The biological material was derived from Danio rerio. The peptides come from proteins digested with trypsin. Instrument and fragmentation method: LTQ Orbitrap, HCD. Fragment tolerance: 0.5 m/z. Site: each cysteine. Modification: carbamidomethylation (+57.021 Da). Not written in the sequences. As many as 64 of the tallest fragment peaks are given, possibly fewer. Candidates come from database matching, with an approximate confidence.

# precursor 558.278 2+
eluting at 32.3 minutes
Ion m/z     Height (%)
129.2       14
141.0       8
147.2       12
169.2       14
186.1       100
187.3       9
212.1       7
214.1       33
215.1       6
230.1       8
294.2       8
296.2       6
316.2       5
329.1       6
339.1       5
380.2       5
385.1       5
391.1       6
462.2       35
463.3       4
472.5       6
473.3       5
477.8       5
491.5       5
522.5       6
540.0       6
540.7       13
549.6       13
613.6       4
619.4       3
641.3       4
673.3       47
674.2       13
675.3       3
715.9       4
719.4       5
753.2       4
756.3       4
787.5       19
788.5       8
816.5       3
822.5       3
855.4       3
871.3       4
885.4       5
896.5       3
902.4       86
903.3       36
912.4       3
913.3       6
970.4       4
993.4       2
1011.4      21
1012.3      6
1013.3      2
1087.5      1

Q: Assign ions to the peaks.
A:
147.2: y1 +K
294.2: y2 +F
462.2: y4 +PA
673.3: y6 +PN
787.5: y7 +N
902.4: y8 +D
214.1: b2 +NV
329.1: b3 +D
540.0: b5 +NP
822.5: b8 +NPA
129.2: y1-H2O
885.4: y8-NH3
186.1: a2
463.3: y4 iso1
674.2: y6 iso1
788.5: y7 iso1
903.3: y8 iso1

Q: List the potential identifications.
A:
1) NVDNPNPAFK	99%

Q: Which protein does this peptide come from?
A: Polypeptide N-acetylgalactosaminyltransferase (galnt7, Q502M4), residues 86 to 95.

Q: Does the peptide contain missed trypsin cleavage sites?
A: Zero missed sites.